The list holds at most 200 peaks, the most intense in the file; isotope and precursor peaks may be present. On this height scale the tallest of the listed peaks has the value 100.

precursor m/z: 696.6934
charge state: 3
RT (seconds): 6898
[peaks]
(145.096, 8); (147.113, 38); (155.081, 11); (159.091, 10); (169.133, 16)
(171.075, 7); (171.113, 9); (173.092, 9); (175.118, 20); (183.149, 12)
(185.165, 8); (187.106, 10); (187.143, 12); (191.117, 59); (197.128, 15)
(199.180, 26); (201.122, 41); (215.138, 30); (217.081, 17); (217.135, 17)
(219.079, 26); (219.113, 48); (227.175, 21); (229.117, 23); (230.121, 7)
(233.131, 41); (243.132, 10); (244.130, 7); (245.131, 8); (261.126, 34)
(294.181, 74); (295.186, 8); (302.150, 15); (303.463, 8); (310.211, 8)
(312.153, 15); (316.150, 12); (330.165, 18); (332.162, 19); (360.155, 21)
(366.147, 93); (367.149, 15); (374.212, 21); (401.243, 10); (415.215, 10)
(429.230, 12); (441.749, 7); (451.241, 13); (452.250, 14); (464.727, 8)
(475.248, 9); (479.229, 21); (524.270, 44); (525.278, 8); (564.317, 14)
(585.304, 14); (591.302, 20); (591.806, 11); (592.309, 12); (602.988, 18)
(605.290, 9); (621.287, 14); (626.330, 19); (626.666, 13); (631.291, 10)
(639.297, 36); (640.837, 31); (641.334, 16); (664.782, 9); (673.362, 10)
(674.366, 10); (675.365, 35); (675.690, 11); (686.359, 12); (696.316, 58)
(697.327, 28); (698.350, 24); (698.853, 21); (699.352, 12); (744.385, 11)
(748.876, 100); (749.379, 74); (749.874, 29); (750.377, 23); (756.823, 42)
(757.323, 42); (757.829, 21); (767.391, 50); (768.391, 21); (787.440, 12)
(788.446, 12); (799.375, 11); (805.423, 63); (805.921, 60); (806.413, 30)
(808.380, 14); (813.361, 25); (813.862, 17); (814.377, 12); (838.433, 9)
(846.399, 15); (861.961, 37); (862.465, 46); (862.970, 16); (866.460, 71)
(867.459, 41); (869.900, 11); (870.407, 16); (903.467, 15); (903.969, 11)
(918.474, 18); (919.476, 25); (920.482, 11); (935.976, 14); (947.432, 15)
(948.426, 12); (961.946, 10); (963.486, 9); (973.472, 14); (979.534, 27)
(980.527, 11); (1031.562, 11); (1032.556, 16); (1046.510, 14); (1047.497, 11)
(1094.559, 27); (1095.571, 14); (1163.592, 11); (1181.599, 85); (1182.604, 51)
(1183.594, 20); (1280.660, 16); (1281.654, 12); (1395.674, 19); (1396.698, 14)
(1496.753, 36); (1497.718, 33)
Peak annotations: y1 = 147.113, internal-VS = 187.106, internal-LT-28 = 187.143, a2 = 191.117, internal-LT-18 = 197.128, internal-LL-28 = 199.180, internal-DI-28 = 201.122, internal-LT = 215.138, internal-TD = 217.081, internal-AM[Oxidation] = 219.079, b2 = 219.113, internal-LL = 227.175, internal-DI = 229.117, internal-DI iso1 = 230.121, internal-M[Oxidation]L-28 = 233.131, internal-KD = 244.130, internal-M[Oxidation]L = 261.126, y2 = 294.181, y2 iso1 = 295.186, b3-64 = 302.150, internal-LTD-18 = 312.153, internal-TDV = 316.150, internal-LTD = 330.165, internal-AM[Oxidation]L = 332.162, b3 = 366.147, b3 iso1 = 367.149, internal-M[Oxidation]LL = 374.212, internal-VSDI = 415.215, internal-LTDV = 429.230, b4 = 479.229, y4 = 524.270, y4 iso1 = 525.278, y10^2+ = 591.302, y10^2+ iso1 = 591.806, y10^2+ iso2 = 592.309, y5-18 = 621.287, y5 = 639.297, y11^2+ = 640.837, y11^2+ iso1 = 641.334, y12^2+ = 698.350, y12^2+ iso1 = 698.853, y12^2+ iso2 = 699.352, b7-64 = 744.385, y13^2+ = 748.876, y13^2+ iso1 = 749.379, y6 = 767.391, y6 iso1 = 768.391, y14^2+ = 805.423, y14^2+ iso1 = 805.921, b7 = 808.380, y15^2+ = 861.961, y15^2+ iso1 = 862.465, y15^2+ iso2 = 862.970, y7 = 866.460, y7 iso1 = 867.459, y8 = 979.534, y9 = 1094.559, y9 iso1 = 1095.571, y10-18 = 1163.592, y10 = 1181.599, y10 iso1 = 1182.604, y11 = 1280.660, y11 iso1 = 1281.654, y12 = 1395.674, y13 = 1496.753
Leading candidate: FAM[Oxidation]LLTDVSDIVKDTEFK, confident, 99%
Modifications: oxidation on M3 | Calculated mass: 2087.0497 Da | Bonds covered: 15 of 17 | Organism: Bacillus atrophaeus | Measured neutral mass: 2087.058 Da

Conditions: Species of origin: Bacillus atrophaeus ATCC 9372. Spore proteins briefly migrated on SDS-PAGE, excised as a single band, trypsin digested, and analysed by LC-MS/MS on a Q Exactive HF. Recorded for this sample: strain: ATCC 9372; material: spores; extract: SDS-PAGE single band, trypsin digest. The enzyme used for digestion was trypsin. The spectra were recorded on Q Exactive HF.